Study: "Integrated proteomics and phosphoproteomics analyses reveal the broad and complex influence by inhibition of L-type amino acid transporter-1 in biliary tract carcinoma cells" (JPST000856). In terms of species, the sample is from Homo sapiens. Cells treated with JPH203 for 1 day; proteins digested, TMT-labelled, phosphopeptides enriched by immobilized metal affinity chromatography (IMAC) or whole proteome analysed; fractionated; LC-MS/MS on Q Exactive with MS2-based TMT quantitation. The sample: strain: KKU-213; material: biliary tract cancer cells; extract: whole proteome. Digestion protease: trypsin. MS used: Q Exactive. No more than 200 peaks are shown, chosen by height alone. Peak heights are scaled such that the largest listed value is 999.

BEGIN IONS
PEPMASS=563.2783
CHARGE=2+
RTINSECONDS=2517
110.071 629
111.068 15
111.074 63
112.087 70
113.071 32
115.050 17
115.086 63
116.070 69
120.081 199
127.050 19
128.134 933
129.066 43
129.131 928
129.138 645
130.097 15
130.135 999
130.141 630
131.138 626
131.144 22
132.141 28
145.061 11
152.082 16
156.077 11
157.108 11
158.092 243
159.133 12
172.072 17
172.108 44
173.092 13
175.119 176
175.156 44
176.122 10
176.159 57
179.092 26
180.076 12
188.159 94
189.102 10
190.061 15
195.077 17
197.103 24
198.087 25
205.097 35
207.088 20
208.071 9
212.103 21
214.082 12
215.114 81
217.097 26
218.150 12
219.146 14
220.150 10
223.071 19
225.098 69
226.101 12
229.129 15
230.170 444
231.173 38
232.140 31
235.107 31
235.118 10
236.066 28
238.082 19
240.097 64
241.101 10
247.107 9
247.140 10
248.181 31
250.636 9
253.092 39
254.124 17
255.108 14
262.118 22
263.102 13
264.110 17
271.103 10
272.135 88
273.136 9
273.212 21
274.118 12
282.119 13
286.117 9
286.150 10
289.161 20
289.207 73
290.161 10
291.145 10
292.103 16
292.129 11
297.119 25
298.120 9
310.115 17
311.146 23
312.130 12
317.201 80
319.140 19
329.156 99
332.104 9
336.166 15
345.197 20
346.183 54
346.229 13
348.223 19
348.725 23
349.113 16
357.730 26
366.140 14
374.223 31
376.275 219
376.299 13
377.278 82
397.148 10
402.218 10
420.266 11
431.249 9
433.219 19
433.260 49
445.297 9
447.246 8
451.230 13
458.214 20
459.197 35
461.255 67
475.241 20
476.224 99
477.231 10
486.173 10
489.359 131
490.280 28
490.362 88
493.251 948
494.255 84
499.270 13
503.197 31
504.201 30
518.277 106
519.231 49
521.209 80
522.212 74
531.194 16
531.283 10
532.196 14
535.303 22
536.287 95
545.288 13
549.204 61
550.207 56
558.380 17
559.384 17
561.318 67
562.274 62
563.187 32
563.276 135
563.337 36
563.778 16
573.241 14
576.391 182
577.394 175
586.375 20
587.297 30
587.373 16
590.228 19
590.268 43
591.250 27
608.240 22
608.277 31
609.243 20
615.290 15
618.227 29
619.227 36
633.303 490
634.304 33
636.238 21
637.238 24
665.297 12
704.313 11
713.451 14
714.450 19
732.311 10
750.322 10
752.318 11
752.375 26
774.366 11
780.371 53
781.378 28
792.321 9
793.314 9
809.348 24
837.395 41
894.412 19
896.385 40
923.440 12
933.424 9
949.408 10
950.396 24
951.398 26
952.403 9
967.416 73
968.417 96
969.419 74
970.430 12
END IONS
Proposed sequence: (tmt)-SGSM(ox)ATGNR
Est. probability: 0.99
Mods: a TMT 6/10/11-plex tag on the N-terminus and oxidation on M4
Intensity explained: 49%
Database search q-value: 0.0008
Organism: Homo sapiens
Order taken from the database: M4-T6
Fragment matches: 175.12 = y1; 289.16 = y2; 346.18 = y3; 665.30 = y6; 809.35 = y8; 317.20 = b1; 374.22 = b2; 461.26 = b3; 780.37 = b6; 837.40 = b7; 157.11 = y1-H2O; 158.09 = y1-NH3; 272.14 = y2-NH3; 329.16 = y3-NH3; 215.11 = y4-H2O 2+; 933.42 = b8-H2O; 289.21 = a1; 346.23 = a2; 433.26 = a3; 752.38 = a6; 531.28 = precursor-CH4SO 2+; 563.28 = precursor 2+; 112.09 = R-NH3 immonium; 230.17 = intact tag; 128.13 = reporter; 129.13 = reporter; 129.14 = reporter; 130.14 = reporter; 130.14 = reporter; 131.14 = reporter; 131.14 = reporter; 132.14 = reporter isotope; 176.12 = y1 isotope; 231.17 = intact tag isotope; 273.14 = y2-NH3 isotope; 563.78 = precursor 2+ isotope; 781.38 = b6 isotope